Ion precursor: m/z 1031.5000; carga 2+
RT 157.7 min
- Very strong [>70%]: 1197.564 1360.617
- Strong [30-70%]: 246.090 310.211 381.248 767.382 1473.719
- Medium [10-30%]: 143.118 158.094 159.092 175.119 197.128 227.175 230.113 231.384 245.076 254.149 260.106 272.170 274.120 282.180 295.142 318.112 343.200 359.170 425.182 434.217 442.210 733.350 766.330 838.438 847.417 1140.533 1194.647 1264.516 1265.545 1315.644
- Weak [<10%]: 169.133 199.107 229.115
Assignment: MNLTQLYGSNTAGYIVC(+57.02)R selected as M+1 (fairly high)
Calculated monoisotopic mass: 2059.9819 Da | Explained intensity: 53% | Bonds covered: 10 of 17 | Neutral mass: 2060.985 Da (M+1 peak)
Peak identities: 175.119 is y1 | 434.217 is y3 | 767.382 is y6 | 838.438 is y7 | 1140.533 is y10 | 1197.564 is y11 | 1360.617 is y12 | 1473.719 is y13 | 246.090 is b2 | 359.170 is b3 | 158.094 is y1-NH3 | 442.210 is b4-H2O | 847.417 is b7-NH3 | 230.113 is internal TQ | 260.106 is internal VC(+57.02)

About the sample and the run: Source organism: Homo sapiens. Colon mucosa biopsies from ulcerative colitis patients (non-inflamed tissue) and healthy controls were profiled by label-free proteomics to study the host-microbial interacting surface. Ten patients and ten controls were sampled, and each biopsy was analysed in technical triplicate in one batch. The sample: material: colon mucosa biopsy (sigmoid); clinical group: ulcerative colitis (non-inflamed tissue); method: nanoLC C18, Q Exactive Plus, positive DDA, label-free. Protein cleavage by trypsin. Method used for fragmentation: HCD.